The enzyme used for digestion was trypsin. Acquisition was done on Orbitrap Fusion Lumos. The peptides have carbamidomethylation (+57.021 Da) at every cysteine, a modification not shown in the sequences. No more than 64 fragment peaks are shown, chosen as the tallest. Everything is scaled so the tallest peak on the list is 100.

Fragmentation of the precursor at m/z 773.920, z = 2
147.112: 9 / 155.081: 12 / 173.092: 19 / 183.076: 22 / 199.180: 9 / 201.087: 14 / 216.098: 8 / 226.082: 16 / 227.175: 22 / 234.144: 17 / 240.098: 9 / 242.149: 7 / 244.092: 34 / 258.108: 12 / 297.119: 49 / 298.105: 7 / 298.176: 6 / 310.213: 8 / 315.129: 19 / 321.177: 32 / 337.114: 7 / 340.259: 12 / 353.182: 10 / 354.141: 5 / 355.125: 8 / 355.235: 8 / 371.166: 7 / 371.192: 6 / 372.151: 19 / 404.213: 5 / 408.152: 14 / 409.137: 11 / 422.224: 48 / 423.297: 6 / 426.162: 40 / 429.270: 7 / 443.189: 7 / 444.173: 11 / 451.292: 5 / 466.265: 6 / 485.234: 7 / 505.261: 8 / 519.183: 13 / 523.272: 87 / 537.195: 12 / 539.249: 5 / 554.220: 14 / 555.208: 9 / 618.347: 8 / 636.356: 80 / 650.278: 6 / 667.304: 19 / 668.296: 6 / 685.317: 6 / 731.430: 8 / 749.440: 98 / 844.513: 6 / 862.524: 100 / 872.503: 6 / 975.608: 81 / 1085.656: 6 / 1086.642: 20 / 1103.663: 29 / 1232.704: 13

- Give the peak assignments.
  147.11,y1
234.14,y2
321.18,y3
422.22,y4
523.27,y5
636.36,y6
749.44,y7
862.52,y8
975.61,y9
1103.66,y10
1232.70,y11
201.09,b2
315.13,b3
444.17,b4
685.32,b6
404.21,y4-H2O
505.26,y5-H2O
618.35,y6-H2O
731.43,y7-H2O
844.51,y8-H2O
1085.66,y10-H2O
1086.64,y10-NH3
183.08,b2-H2O
297.12,b3-H2O
298.11,b3-NH3
426.16,b4-H2O
554.22,b5-H2O
555.21,b5-NH3
667.30,b6-H2O
173.09,a2
199.18,int LL-CO
216.10,int NE-CO
226.08,int NE-H2O
227.18,int LL
240.10,int EQ-H2O
242.15,int QL
244.09,int NE
258.11,int EQ
340.26,int LLL
353.18,int EQL-H2O
354.14,int NEQ-H2O
355.24,int QLL
371.19,int EQL
372.15,int NEQ
429.27,int LLTT
443.19,int ANEQ
485.23,int NEQL

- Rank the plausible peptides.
  EANEQLLLLTTSSK
Probability: 99%

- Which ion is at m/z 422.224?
  The ion y4 accounts for m/z 422.224: the last 4 residues (TSSK), charge 1+.

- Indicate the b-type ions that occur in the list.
  b2, b3, b4 and b6.